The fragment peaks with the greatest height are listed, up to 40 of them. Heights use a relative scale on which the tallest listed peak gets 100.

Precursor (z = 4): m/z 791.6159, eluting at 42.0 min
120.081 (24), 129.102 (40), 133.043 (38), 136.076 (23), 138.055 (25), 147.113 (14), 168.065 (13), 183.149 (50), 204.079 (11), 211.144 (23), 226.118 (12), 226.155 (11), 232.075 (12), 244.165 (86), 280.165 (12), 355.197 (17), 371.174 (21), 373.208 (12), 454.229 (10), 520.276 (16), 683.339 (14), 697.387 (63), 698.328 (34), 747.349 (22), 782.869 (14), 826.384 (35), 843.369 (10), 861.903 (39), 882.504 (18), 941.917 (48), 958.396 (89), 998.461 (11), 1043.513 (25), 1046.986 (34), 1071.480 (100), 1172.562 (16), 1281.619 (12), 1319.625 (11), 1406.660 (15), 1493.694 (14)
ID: no peptide assigned
Measured neutral mass: 3162.434 Da

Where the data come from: The biological source of the sample is Mus musculus. The protease here was trypsin. Tandem mass spectra were obtained by HCD.